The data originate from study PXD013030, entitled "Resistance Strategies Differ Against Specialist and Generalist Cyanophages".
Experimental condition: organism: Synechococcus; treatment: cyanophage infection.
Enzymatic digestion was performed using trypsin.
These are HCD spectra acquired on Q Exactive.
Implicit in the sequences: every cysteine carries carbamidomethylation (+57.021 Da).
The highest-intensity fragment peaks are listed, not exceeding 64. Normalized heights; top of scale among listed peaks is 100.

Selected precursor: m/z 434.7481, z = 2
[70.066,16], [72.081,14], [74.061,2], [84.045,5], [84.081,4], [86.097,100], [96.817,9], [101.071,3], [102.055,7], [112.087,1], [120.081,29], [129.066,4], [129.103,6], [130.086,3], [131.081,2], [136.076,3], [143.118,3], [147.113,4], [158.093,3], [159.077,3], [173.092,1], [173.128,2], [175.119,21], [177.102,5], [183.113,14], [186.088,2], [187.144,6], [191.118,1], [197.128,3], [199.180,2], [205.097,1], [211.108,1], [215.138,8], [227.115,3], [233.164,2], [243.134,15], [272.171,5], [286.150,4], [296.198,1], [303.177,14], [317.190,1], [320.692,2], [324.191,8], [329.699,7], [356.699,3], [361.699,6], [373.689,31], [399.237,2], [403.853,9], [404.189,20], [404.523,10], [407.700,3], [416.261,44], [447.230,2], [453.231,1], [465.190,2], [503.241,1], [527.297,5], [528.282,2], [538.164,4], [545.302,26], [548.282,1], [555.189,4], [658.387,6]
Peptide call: [Gln->pyro-Glu]-QVLELQR (99%)
Mods: cyclisation to pyroglutamate on the N-terminus
Neutral mass: 867.482 Da
Residues whose order the peaks leave open: Q1-V2
Peak annotations: 175.119 [y1] | 303.177 [y2] | 416.261 [y3] | 545.302 [y4] | 658.387 [y5] | 329.699 [y5²⁺] | 211.108 [b2] | 324.191 [b3] | 453.231 [b4] | 158.093 [y1-NH3] | 286.150 [y2-NH3] | 399.237 [y3-NH3] | 527.297 [y4-H2O] | 528.282 [y4-NH3] | 320.692 [y5-H2O²⁺] | 84.045 [a1] | 183.113 [a2] | 296.198 [a3] | 215.138 [internal LE-CO] | 243.134 [internal LE] | 72.081 [imm V] | 86.097 [imm L/I] | 101.071 [imm Q] | 102.055 [imm E] | 112.087 [imm R-NH3]